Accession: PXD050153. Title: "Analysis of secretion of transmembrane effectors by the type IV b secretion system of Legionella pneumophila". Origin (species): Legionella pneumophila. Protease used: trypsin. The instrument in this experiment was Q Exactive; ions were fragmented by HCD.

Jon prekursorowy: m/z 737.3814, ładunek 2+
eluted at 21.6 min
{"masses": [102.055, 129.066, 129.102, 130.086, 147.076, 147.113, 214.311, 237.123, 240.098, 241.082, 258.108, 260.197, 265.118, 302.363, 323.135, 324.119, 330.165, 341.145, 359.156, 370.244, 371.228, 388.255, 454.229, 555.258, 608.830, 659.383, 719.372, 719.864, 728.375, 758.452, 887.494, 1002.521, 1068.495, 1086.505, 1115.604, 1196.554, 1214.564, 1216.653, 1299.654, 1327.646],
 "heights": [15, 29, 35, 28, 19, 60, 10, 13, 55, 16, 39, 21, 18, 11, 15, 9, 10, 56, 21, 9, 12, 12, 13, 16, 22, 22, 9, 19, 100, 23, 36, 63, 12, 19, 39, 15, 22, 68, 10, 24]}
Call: EQTLDEVRDQIK [almost certain]
Modified residues: none
Error: +0.8 ppm
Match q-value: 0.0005
Measured neutral mass: 1472.748 Da
Assignments:
- a1, 102.055
- y1-H2O, 129.102
- y1-NH3, 130.086
- y1, 147.113
- b2-H2O, 240.098
- b2-NH3, 241.082
- b2, 258.108
- y2, 260.197
- int(TLD), 330.165
- b3-H2O, 341.145
- b3, 359.156
- y3-H2O, 370.244
- y3-NH3, 371.228
- y3, 388.255
- b4-H2O, 454.229
- y10^2+, 608.830
- y5, 659.383
- p-H2O^2+, 728.375
- y6, 758.452
- y7, 887.494
- y8, 1002.521
- b9-H2O, 1068.495
- b9, 1086.505
- y9, 1115.604
- b10-H2O, 1196.554
- b10, 1214.564
- y10, 1216.653
- a11, 1299.654
- b11, 1327.646